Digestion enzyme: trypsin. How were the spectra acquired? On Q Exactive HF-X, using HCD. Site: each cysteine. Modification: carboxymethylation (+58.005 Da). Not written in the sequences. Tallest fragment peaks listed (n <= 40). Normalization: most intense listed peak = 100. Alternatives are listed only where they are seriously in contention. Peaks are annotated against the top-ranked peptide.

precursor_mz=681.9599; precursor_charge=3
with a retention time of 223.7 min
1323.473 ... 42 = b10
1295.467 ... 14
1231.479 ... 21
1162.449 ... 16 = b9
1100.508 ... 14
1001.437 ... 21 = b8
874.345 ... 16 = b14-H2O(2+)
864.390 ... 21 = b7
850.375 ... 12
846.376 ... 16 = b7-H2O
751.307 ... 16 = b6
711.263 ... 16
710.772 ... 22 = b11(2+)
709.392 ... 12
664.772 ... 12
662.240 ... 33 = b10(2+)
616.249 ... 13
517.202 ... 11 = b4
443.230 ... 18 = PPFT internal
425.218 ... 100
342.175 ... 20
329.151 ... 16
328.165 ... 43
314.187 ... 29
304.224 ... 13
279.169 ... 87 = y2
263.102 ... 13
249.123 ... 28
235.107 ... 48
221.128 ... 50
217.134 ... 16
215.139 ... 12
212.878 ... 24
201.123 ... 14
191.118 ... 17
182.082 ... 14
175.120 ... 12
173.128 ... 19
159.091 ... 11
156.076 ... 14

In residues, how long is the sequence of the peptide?
16 residues in total.

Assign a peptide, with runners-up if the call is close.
{"YSEHFSIHCCPPFTFL": "99%"}

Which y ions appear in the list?
y2.

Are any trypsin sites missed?
It has none.

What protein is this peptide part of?
Myelin-associated oligodendrocyte basic protein (MOBP, F6T0D9, Callithrix jacchus), residues 18 to 33.

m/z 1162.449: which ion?
mz=1162.449; ion=b9; description=the first 9 residues (YSEHFSIHC), charge 1+